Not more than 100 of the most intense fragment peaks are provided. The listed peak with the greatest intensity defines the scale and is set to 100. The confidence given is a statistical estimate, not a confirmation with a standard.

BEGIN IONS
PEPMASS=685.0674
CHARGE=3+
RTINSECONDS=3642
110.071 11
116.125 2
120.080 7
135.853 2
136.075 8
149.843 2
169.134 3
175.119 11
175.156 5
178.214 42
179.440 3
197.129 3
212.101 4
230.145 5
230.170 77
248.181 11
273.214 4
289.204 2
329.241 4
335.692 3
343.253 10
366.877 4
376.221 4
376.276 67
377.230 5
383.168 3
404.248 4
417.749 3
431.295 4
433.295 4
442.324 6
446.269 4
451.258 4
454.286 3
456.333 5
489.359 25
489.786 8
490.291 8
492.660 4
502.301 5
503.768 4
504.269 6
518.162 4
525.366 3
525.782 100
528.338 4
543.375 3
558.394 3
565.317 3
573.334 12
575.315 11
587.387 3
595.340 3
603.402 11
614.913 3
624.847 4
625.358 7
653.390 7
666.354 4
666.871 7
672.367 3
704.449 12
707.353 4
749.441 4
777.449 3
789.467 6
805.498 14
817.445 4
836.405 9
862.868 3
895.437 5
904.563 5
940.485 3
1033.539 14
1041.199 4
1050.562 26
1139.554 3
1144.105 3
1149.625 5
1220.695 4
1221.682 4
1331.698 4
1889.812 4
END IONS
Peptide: [TMT6plex]-FRGPFTDVVTTNLK[TMT6plex]
ID confidence: very high
Mods: a TMT 6/10/11-plex tag on the N-terminus and a TMT 6/10/11-plex tag on K14
Molecular formula: C89[13C]8H155N21[15N]2O25
Mass error: +1.5 ppm
Intensity explained: 53%
Bonds covered: 8 of 13
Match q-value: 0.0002
From protein: Vesicle-associated membrane protein-associated protein B (Vapb, Q9QY76)
Location: 18-31
Organism: Mus musculus
Peak annotations: [(120.08, "imm(F)"), (230.17, "cleaved tag"), (376.28, "y1"), (417.75, "b5(2+)"), (489.36, "y2"), (525.78, "b7(2+)"), (573.33, "b3-NH3"), (575.32, "b8(2+)"), (603.40, "y3"), (624.85, "b9(2+)"), (704.45, "y4"), (805.50, "y5"), (904.56, "y6"), (1033.54, "b7-NH3"), (1050.56, "b7"), (1149.63, "b8")]

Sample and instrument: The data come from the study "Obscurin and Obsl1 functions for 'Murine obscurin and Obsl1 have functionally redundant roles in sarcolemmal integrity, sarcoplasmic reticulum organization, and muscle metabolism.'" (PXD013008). The biological source of the sample is Mus musculus. The study asks what unique and redundant roles obscurin and its homolog Obsl1 play in skeletal muscle, using obscurin knockout, muscle-specific Obsl1 knockout and double knockout mice. Tibialis anterior and soleus muscle proteomes were compared between control and knockout genotypes using isobaric labelling with all genotypes multiplexed in one set per muscle. Conditions of this sample: run type: fraction series; material: soleus muscle. enzyme=trypsin. Fragment spectra were generated by HCD and measured on LTQ Orbitrap Elite.